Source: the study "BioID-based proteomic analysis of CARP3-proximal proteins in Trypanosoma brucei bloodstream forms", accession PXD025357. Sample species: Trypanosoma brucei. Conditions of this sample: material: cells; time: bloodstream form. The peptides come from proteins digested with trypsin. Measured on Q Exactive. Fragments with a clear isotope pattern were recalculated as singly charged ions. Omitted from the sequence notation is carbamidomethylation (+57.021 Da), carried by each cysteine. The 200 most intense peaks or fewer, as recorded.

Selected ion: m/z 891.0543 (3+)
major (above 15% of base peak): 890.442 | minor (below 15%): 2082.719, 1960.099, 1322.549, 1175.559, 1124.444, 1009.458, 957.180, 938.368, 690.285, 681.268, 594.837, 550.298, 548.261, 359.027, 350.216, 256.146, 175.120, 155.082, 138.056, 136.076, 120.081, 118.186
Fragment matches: 175.120 is y1; 548.261 is y4; 938.368 is y7; 1124.444 is y9; 1322.549 is y11; 690.285 is y12++; 350.216 is b3; 550.298 is b5; 1009.458 is b9; 155.082 is int(GP)
Ranked matches:
* LVHEATNEDPWGPTGEQM[+15.9949]DNVCR, probability 90%
Modifications: oxidation on M18
Elemental formula: C110H167N33O41S2
Bonds covered: 9 of 22
Order not fixed by the main ion series: L1-H3, E4-A5, T6-D9, P10-W11, P13-T14, G15-E16, Q17-D19, N20-C22